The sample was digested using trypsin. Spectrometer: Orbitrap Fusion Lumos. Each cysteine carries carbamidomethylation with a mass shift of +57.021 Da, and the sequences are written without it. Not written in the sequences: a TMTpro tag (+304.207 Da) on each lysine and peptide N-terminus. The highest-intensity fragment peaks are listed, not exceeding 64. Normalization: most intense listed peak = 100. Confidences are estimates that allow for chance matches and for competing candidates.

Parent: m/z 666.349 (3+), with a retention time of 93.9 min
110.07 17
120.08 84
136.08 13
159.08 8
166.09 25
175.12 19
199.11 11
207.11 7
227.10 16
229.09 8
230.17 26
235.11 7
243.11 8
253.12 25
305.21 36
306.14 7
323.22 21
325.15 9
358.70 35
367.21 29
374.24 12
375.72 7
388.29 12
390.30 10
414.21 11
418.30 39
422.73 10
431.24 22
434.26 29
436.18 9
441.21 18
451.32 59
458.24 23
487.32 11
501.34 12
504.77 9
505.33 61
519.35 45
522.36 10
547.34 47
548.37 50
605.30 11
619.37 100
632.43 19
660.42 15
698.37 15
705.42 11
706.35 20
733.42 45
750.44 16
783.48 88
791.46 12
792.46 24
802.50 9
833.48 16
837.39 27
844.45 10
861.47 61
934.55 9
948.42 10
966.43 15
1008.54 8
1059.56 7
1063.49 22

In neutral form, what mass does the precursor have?
Mass (neutral) 1996.025 Da, computed as (m/z − 1.00728) × 3.

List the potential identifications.
* LTITSNPEMTFPGER: high

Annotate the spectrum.
120.08 Imm-F, 175.12 y1, 305.21 tag ion, 390.30 a1, 418.30 b1, 441.21 y4-17, 458.24 y4, 501.34 b2-18, 519.35 b2, 605.30 y5, 632.43 b3, 706.35 y6, 802.50 b5-18, 837.39 y7, 934.55 b6, 948.42 y8-18, 966.43 y8, 1063.49 y9

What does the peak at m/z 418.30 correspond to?
The ion observed at m/z 418.30 is b1. It represents the first residue (L), charge 1+.

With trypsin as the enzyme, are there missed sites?
Zero missed sites.

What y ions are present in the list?
y1, y4, y5, y6, y7, y8 and y9.

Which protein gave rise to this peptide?
Protein unc-45 homolog A (Unc45a, Q99KD5), residues 715 to 729.